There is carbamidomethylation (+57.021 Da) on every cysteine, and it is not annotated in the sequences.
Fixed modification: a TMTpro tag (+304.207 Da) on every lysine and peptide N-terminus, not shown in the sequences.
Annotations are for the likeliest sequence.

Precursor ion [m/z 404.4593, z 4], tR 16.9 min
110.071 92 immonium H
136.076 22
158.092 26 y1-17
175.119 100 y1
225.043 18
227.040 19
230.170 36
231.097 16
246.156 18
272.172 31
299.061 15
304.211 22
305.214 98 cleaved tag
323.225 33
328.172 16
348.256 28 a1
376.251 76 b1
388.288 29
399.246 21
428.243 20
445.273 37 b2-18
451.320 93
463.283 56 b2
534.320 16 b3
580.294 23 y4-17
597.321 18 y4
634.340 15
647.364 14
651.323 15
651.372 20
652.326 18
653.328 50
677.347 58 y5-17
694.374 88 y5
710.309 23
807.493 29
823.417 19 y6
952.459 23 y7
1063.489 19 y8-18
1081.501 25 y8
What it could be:
- ASAEEEPHRER 0.99
Modified residues: only the fixed ones | Formula: C60[13C]7H108N20[15N]2O24 | Precursor error: -0.1 ppm | Intensity explained: 57% | Bonds covered: 8 of 10 | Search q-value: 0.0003 | From protein: Dystonin (Dst, Q91ZU6) | Species: Mus musculus | Neutral mass: 1613.808 Da

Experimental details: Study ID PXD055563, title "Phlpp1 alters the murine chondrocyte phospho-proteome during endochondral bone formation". The biological material was derived from Mus musculus. Digestion: trypsin. Run on Orbitrap Fusion Lumos.